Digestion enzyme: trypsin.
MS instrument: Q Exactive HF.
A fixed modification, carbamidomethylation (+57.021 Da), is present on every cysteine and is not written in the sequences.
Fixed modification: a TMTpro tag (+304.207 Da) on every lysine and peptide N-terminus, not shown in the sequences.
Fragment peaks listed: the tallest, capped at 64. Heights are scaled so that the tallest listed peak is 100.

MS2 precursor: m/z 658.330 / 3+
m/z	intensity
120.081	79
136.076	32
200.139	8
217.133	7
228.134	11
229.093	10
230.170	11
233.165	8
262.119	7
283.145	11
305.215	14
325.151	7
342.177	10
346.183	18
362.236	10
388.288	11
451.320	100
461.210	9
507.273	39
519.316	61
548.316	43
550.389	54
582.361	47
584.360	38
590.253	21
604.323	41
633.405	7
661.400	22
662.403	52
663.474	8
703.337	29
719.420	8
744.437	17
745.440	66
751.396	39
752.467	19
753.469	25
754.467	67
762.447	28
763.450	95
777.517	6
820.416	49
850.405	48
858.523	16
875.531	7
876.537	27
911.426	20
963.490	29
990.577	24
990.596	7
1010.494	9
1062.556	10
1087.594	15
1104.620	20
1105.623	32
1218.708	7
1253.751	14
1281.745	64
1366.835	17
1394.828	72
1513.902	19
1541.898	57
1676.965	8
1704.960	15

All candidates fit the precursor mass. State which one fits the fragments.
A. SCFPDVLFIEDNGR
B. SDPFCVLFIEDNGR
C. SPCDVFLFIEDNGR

Answer: B
For the b and y ions, the match counts are 9 for A, 12 for B and 7 for C.

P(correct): 0.99
Ion assignments: 120.081 imm F | 305.215 whole tag | 346.183 y3 | 461.210 y4 | 507.273 b2 | 590.253 y5 | 604.323 b3 | 703.337 y6 | 751.396 b4 | 850.405 y7 | 911.426 b5 | 963.490 y8 | 1010.494 b6 | 1062.556 y9